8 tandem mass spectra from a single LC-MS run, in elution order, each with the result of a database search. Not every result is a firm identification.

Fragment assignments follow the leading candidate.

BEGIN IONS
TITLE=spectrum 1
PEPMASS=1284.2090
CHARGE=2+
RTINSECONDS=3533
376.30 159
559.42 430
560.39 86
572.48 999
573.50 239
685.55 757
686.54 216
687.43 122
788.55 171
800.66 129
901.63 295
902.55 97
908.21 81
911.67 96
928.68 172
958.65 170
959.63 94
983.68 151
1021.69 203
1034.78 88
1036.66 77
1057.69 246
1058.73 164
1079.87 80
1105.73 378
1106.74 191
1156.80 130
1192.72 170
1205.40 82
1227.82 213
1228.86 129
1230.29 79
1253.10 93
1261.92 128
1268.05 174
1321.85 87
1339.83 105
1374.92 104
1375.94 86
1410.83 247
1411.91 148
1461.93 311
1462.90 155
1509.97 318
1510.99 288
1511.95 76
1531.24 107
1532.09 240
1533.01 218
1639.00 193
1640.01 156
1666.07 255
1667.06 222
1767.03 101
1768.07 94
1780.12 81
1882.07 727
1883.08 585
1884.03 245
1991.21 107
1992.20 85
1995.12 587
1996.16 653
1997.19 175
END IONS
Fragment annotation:
* 376.30 = y1 +K[TMT6plex]
* 572.48 = y3 +PV
* 685.55 = y4 +I
* 800.66 = y5 +D
* 928.68 = y6 +Q
* 1057.69 = y7 +E
* 1156.80 = y8 +V
* 1227.82 = y9 +A
* 1374.92 = y10 +F
* 1461.93 = y11 +S
* 1666.07 = y13 +GF
* 559.42 = b3 +[TMT6plex]-LTN[Deamidated]
* 788.55 = b5 +QT
* 901.63 = b6 +L
* 958.65 = b7 +G
* 1105.73 = b8 +F
* 1192.72 = b9 +S
* 1339.83 = b10 +F
* 1410.83 = b11 +A
* 1509.97 = b12 +V
* 1639.00 = b13 +E
* 1767.03 = b14 +Q
* 1882.07 = b15 +D
* 1995.12 = b16 +I
* 911.67 = y6-NH3
* 1991.21 = y16-NH3
* 1321.85 = b10-H2O
* 560.39 = b3 M+1
* 573.50 = y3 M+1
* 686.54 = y4 M+1
* 902.55 = b6 M+1
* 959.63 = b7 M+1
* 1058.73 = y7 M+1
* 1106.74 = b8 M+1
* 1228.86 = y9 M+1
* 1375.94 = y10 M+1
* 1411.91 = b11 M+1
* 1462.90 = y11 M+1
* 1510.99 = b12 M+1
* 1640.01 = b13 M+1
* 1667.06 = y13 M+1
* 1768.07 = b14 M+1
* 1883.08 = b15 M+1
* 1992.20 = y16-NH3 M+1
* 1996.16 = b16 M+1
Ranked matches:
  [TMT6plex]-LTN[Deamidated]QTLGFSFAVEQDIPVK[TMT6plex] via the M+1 peak [85%]
Chemical formula: C112[13C]8H190N24[15N]2O35 | Matched intensity: 82% | Bonds covered: 14 of 18

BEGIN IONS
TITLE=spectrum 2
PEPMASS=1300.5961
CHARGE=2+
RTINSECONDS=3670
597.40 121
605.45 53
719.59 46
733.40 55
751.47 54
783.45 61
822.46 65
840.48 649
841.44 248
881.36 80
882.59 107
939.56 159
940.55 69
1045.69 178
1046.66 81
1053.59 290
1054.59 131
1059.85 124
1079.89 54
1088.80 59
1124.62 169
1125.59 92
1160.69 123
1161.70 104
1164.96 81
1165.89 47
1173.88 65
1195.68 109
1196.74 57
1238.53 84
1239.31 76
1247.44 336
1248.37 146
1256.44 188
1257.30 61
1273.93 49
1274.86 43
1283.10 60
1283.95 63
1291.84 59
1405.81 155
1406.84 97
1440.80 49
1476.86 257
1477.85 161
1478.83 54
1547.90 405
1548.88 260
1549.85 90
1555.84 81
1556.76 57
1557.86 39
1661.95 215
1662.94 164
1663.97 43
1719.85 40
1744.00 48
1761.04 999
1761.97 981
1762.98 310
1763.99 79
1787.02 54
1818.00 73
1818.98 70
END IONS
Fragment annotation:
* 597.40 = y6
* 783.45 = y7 +W
* 840.48 = y8 +G
* 939.56 = y9 +V
* 1053.59 = y10 +N
* 1124.62 = y11 +A
* 1195.68 = y12 +A
* 1440.80 = y14 +MN
* 1555.84 = y15 +D
* 605.45 = b3 +[TMT6plex]-VYI
* 719.59 = b4 +N
* 882.59 = b5 +Y
* 1045.69 = b6 +Y
* 1160.69 = b7 +D
* 1405.81 = b9 +MN
* 1476.86 = b10 +A
* 1547.90 = b11 +A
* 1661.95 = b12 +N
* 1761.04 = b13 +V
* 1818.00 = b14 +G
* 822.46 = y8-H2O
* 1744.00 = b13-NH3
* 841.44 = y8 M+1
* 940.55 = y9 M+1
* 1046.66 = b6 M+1
* 1054.59 = y10 M+1
* 1125.59 = y11 M+1
* 1161.70 = b7 M+1
* 1196.74 = y12 M+1
* 1406.84 = b9 M+1
* 1477.85 = b10 M+1
* 1548.88 = b11 M+1
* 1556.76 = y15 M+1
* 1662.94 = b12 M+1
* 1761.97 = b13 M+1
* 1818.98 = b14 M+1
Ranked matches:
  [TMT6plex]-VYINYYDMNAANVGWN[Deamidated]GSTFA [90%]
Chemical formula: C116[13C]4H167N26[15N]O36S | Matched intensity: 74% | Bonds covered: 12 of 20

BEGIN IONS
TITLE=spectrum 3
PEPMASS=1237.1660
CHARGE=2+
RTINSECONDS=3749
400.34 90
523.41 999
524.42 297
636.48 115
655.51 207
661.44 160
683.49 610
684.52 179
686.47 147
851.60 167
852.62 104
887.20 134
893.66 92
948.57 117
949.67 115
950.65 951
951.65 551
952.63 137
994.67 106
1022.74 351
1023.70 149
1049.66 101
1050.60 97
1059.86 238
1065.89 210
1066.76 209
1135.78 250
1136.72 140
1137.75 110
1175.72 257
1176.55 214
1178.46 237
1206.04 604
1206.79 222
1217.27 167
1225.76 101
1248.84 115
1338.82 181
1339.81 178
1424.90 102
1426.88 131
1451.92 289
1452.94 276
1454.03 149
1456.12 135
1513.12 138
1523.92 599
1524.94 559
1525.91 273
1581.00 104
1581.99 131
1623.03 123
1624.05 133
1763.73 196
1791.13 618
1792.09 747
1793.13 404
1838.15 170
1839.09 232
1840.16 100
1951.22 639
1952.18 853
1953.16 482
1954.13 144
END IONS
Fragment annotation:
* 523.41 = y5
* 636.48 = y6 +L
* 851.60 = y9 +SGA
* 950.65 = y10 +V
* 1225.76 = y12 +C[Carbamidomethyl]N[Deamidated]
* 1338.82 = y13 +L
* 1451.92 = y14 +L
* 1581.00 = y15 +E
* 1791.13 = y17 +PL
* 400.34 = b2 +[TMT6plex]-IG
* 683.49 = b5 +PGE
* 893.66 = b7 +PL
* 1022.74 = b8 +E
* 1135.78 = b9 +L
* 1248.84 = b10 +L
* 1523.92 = b12 +C[Carbamidomethyl]N[Deamidated]
* 1623.03 = b13 +V
* 1838.15 = b16 +SGA
* 1951.22 = b17 +L
* 887.20 = y17-H2O++
* 655.51 = a5
* 994.67 = a8
* 524.42 = y5 M+1
* 684.52 = b5 M+1
* 852.62 = y9 M+1
* 951.65 = y10 M+1
* 1023.70 = b8 M+1
* 1136.72 = b9 M+1
* 1339.81 = y13 M+1
* 1452.94 = y14 M+1
* 1524.94 = b12 M+1
* 1624.05 = b13 M+1
* 1792.09 = y17 M+1
* 1839.09 = b16 M+1
* 1952.18 = b17 M+1
Ranked matches:
  [TMT6plex]-IGPGEPLELLC[Carbamidomethyl]N[Deamidated]VSGALPPPGR [99%]
Chemical formula: C107[13C]4H182N27[15N]O33S | Matched intensity: 67% | Bonds covered: 10 of 21

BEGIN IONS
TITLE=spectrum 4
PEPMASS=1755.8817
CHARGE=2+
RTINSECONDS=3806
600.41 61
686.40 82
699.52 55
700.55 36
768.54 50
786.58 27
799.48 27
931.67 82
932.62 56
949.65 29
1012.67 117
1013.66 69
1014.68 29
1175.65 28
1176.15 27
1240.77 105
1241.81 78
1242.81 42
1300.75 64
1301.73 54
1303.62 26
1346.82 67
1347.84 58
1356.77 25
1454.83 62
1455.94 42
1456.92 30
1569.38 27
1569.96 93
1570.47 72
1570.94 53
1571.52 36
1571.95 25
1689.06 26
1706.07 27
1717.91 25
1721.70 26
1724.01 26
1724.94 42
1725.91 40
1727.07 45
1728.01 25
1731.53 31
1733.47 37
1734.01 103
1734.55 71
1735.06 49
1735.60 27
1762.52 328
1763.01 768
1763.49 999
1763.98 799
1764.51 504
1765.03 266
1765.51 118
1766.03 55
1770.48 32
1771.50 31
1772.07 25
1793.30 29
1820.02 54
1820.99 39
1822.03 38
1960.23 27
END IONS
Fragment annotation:
* 686.40 = y5
* 799.48 = y6 +L
* 1012.67 = y8 +NV
* 1240.77 = y10 +LD
* 1454.83 = y12 +VD
* 1569.96 = y13 +D
* 1820.02 = y15 +SY
* 1175.65 = y21++
* 600.41 = b4
* 699.52 = b5 +V
* 786.58 = b6 +S
* 949.65 = b7 +Y
* 768.54 = b6-H2O
* 931.67 = b7-H2O
* 1013.66 = y8 M+1
* 1241.81 = y10 M+1
* 1820.99 = y15 M+1
Ranked matches:
  [TMT6plex]-LSAVVSYPNGDSATVSYDVDLDNVLPEWVR via the M+1 peak [65%]
  [TMT6plex]-LSAVVSYPN[Deamidated]GDSATVSYDVDLDNVLPEWVR [15%]
  [TMT6plex]-LSAVVSYPNGDSATVSYDVDLDN[Deamidated]VLPEWVR [5%]

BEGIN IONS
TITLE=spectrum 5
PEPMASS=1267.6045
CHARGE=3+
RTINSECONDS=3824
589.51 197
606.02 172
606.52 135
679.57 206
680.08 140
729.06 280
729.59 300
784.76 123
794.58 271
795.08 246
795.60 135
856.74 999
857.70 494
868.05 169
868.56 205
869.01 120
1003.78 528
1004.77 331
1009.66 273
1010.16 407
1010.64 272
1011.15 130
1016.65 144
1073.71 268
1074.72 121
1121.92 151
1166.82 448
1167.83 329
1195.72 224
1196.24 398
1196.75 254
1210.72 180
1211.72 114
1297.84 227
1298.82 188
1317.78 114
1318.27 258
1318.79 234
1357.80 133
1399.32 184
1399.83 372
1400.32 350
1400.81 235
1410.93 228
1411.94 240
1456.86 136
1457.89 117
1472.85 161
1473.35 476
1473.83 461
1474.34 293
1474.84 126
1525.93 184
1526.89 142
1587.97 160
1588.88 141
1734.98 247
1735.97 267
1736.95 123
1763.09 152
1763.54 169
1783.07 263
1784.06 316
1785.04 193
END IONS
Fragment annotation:
* 856.74 = y5
* 1003.78 = y6 +F
* 1166.82 = y7 +Y
* 1297.84 = y8 +M
* 1410.93 = y9 +L
* 1525.93 = y10 +D
* 1783.07 = y13 +GSI
* 589.51 = b3 +[TMT6plex]-DED
* 1016.65 = b7
* 1073.71 = b8 +G
* 1210.72 = b9 +H
* 606.02 = b9++
* 1357.80 = b10 +F
* 679.57 = b10++
* 1456.86 = b11 +V
* 729.06 = b11++
* 1587.97 = b12 +M
* 794.58 = b12++
* 1734.98 = b13 +F
* 868.05 = b13++
* 1009.66 = b16++ +PAN[Deamidated]
* 1195.72 = b20++
* 1317.78 = b22++ +LM
* 1399.32 = b23++ +Y
* 1472.85 = b24++ +F
* 857.70 = y5 M+1
* 1004.77 = y6 M+1
* 1074.72 = b8 M+1
* 1167.83 = y7 M+1
* 1211.72 = b9 M+1
* 1298.82 = y8 M+1
* 1411.94 = y9 M+1
* 1457.89 = b11 M+1
* 1526.89 = y10 M+1
* 1588.88 = b12 M+1
* 1735.97 = b13 M+1
* 1784.06 = y13 M+1
Ranked matches:
  [TMT6plex]-DEDAENLGHFVMFPAN[Deamidated]GSIDLMYFPYYGK[TMT6plex] via the M+1 peak [60%]
  [TMT6plex]-DEDAEN[Deamidated]LGHFVMFPAN[Deamidated]GSIDLMYFPYYGK[TMT6plex] [15%]
  [TMT6plex]-DEDAEN[Deamidated]LGHFVMFPANGSIDLMYFPYYGK[TMT6plex] via the M+1 peak [10%]

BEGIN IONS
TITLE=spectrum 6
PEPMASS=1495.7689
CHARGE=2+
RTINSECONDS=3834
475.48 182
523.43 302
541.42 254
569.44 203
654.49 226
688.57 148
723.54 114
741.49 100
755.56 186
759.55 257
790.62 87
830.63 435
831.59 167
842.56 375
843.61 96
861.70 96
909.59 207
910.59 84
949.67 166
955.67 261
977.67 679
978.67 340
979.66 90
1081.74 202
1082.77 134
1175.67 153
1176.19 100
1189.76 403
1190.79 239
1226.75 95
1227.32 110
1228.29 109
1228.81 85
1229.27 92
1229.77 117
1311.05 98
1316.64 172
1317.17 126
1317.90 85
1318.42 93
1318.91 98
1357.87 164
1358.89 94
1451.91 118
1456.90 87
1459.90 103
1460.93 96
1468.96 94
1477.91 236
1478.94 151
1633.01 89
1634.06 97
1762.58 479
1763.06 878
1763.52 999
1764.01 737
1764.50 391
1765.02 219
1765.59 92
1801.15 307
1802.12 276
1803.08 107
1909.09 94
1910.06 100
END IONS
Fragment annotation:
* 475.48 = y2 +VK[TMT6plex]
* 790.62 = y5 +SLD
* 861.70 = y6 +A
* 1081.74 = y8 +GY
* 1357.87 = y10 +FE
* 1801.15 = y14
* 688.57 = b4
* 759.55 = b5 +A
* 830.63 = b6 +A
* 977.67 = b7 +F
* 1189.76 = b9 +PN[Deamidated]
* 1633.01 = b13
* 1909.09 = b15 +FE
* 741.49 = b5-H2O
* 1763.06 = b14-NH3
* 949.67 = a7
* 831.59 = b6 M+1
* 978.67 = b7 M+1
* 1082.77 = y8 M+1
* 1190.79 = b9 M+1
* 1358.89 = y10 M+1
* 1634.06 = b13 M+1
* 1802.12 = y14 M+1
* 1910.06 = b15 M+1
Ranked matches:
  [TMT6plex]-LGC[Carbamidomethyl]QAAFPN[Deamidated]TTLQFEGYASLDVK[TMT6plex] via the M+1 peak [65%]

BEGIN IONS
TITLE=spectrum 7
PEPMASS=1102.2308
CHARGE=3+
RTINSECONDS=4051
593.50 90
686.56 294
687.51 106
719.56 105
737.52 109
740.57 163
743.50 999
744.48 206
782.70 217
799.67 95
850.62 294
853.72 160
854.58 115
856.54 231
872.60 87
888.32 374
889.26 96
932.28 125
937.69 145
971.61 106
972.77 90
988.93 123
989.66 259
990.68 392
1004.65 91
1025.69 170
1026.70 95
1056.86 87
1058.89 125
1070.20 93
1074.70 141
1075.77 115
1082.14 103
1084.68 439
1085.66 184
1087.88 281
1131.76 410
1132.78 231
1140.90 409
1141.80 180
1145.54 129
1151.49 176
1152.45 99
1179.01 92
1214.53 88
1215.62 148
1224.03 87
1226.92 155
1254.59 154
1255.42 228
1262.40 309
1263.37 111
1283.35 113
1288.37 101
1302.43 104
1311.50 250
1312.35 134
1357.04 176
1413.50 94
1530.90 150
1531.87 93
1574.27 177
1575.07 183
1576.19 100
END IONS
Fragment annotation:
* 782.70 = y5
* 1025.69 = y7 +QN[Deamidated]
* 1530.90 = y12
* 1087.88 = y16++
* 1145.54 = y17++ +D
* 1226.92 = y18++ +Y
* 1283.35 = y19++ +I
* 1357.04 = y20++ +F
* 1413.50 = y21++ +I
* 593.50 = b3 +[TMT6plex]-SYI
* 740.57 = b4 +F
* 853.72 = b5 +I
* 1131.76 = b7 +YD
* 888.32 = b11++
* 1140.90 = b16++
* 1262.40 = b18++ +QN[Deamidated]
* 1026.70 = y7 M+1
* 1132.78 = b7 M+1
* 1531.87 = y12 M+1
Ranked matches:
  [TMT6plex]-SYIFIYDGNK[TMT6plex]N[Deamidated]STTTDQN[Deamidated]FTSAK[TMT6plex] [70%]
  [TMT6plex]-SYIFIYDGNK[TMT6plex]N[Deamidated]STTTDQ[Deamidated]NFTSAK[TMT6plex] [10%]
  [TMT6plex]-SYIFIYDGNK[TMT6plex]NSTTTDQ[Deamidated]N[Deamidated]FTSAK[TMT6plex] [10%]
  [TMT6plex]-SYIFIYDGN[Deamidated]K[TMT6plex]NSTTTDQN[Deamidated]FTSAK[TMT6plex] [5%]

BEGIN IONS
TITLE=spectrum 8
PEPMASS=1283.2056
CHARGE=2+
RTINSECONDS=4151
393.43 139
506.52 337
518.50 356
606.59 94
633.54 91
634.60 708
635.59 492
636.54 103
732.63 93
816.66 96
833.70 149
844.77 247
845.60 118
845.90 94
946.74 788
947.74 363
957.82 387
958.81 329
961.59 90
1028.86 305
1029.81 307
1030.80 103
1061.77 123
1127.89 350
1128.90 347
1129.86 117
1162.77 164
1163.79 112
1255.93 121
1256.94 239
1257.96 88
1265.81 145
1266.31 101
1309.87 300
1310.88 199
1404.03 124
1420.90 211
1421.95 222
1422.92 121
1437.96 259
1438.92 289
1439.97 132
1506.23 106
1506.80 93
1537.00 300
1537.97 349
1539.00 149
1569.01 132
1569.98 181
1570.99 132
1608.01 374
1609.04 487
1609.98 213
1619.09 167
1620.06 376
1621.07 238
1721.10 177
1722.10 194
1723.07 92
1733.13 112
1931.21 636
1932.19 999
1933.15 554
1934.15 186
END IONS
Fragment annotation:
* 518.50 = y4
* 633.54 = y5 +D
* 732.63 = y6 +V
* 833.70 = y7 +T
* 946.74 = y8 +L
* 1061.77 = y9 +N[Deamidated]
* 1162.77 = y10 +T
* 1309.87 = y11 +F
* 1438.92 = y12 +Q[Deamidated]
* 1537.97 = y13 +V
* 1609.04 = y14 +A
* 1722.10 = y15 +L
* 1932.19 = y17 +PL
* 393.43 = b1 +[TMT6plex]-Y
* 506.52 = b2 +L
* 634.60 = b3 +Q
* 844.77 = b5 +PL
* 957.82 = b6 +L
* 1028.86 = b7 +A
* 1127.89 = b8 +V
* 1256.94 = b9 +Q[Deamidated]
* 1404.03 = b10 +F
* 1620.06 = b12 +TN[Deamidated]
* 1733.13 = b13 +L
* 1420.90 = y12-H2O
* 1421.95 = y12-NH3
* 606.59 = a3
* 816.66 = a5
* 845.60 = b5 M+1
* 947.74 = y8 M+1
* 1163.79 = y10 M+1
* 1257.96 = b9 M+1
* 1310.88 = y11 M+1
* 1422.92 = y12-NH3 M+1
* 1439.97 = y12 M+1
* 1539.00 = y13 M+1
* 1609.98 = y14 M+1
* 1621.07 = b12 M+1
* 1723.07 = y15 M+1
* 1933.15 = y17 M+1
Ranked matches:
  [TMT6plex]-YLQPLLAVQ[Deamidated]FTN[Deamidated]LTVDTEIR [60%]
  [TMT6plex]-YLQPLLAVQFTN[Deamidated]LTVDTEIR via the M+1 peak [25%]
  [TMT6plex]-YLQ[Deamidated]PLLAVQFTN[Deamidated]LTVDTEIR [15%]

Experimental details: The study asks whether the schizophrenia-associated A391T variant of the manganese transporter SLC39A8 changes protein N-glycosylation in the brain, using homozygous knock-in mice compared with wild type. Cortex N-glycopeptides from several mice were enriched, TMT-labelled, pooled and fractionated by high-pH reversed phase. These runs are fractions of one multiplexed pool. Experimental condition: organism: Mus musculus; material: cerebral cortex; time: adult; extract: N-glycopeptides (HILIC and multi-lectin enrichment, PNGase F deglycosylated); fraction: 11. Protease used: trypsin. Data were collected with CID fragmentation on Orbitrap Fusion Lumos. Fragment tolerance: 0.5 m/z.